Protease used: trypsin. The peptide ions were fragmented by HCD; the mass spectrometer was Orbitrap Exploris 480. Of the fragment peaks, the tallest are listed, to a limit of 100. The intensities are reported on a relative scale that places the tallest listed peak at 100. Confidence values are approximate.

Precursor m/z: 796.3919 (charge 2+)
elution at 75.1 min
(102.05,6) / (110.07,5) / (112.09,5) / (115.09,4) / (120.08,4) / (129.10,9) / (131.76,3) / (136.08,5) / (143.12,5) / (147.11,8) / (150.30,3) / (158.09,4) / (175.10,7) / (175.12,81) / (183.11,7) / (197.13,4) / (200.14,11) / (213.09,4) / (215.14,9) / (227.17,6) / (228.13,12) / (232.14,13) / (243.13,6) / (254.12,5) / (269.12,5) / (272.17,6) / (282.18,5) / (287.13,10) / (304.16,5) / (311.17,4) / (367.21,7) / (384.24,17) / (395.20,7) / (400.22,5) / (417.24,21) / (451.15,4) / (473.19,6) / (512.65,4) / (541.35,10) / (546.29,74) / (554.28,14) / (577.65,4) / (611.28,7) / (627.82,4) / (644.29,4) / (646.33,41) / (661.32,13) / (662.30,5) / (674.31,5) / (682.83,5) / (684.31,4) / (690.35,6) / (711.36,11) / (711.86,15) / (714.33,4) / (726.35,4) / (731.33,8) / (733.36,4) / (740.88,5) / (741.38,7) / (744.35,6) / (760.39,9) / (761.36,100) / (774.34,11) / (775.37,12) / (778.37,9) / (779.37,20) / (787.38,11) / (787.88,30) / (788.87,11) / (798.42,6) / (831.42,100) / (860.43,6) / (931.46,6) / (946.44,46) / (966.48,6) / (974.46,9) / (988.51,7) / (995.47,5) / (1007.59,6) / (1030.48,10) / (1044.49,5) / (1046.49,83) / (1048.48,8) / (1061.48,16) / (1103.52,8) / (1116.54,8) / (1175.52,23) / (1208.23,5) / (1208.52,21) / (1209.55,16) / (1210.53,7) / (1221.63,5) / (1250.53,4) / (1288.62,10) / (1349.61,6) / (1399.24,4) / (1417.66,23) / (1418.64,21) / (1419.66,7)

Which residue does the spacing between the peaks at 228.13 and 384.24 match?
The step is 156.11; arginine (R) has residue mass 156.10 and matches it.

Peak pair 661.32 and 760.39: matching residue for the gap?
The distance between the peaks is 99.07, which fits the residue mass of valine (V), 99.07.

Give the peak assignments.
102.05 is imm E | 112.09 is imm R-NH3 | 120.08 is imm F | 158.09 is y1-NH3 | 175.12 is y1 | 200.14 is a2 | 215.14 is int. EL-CO | 228.13 is b2 | 243.13 is int. EL | 287.13 is y2-NH3 | 304.16 is y2 | 367.21 is b3-NH3 | 384.24 is b3 | 400.22 is y3-NH3 | 417.24 is y3 | 546.29 is y4 | 644.29 is y5-NH3 | 646.33 is b5 | 661.32 is y5 | 674.31 is y11-NH3 2+ | 682.83 is y11 2+ | 731.33 is y12-NH3 2+ | 733.36 is a6 | 760.39 is y6 | 761.36 is b6 | 787.38 is prec-H2O 2+ | 787.88 is prec-NH3 2+ | 831.42 is y7 | 931.46 is b8 | 946.44 is y8 | 1046.49 is b9 | 1061.48 is y9 | 1175.52 is b10 | 1288.62 is b11 | 1417.66 is b12

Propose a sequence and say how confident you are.
LNRFDDAVDELER
Confidence: 0.99

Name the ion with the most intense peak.
Peak m/z 761.36 -> b6: the first 6 residues (LNRFDD), charge 1+.

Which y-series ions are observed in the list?
y1, y2, y3, y4, y5, y6, y7, y8, y9 and y11.

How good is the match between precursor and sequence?
The m/z calculates to 796.3892, so the error is +3.4 ppm.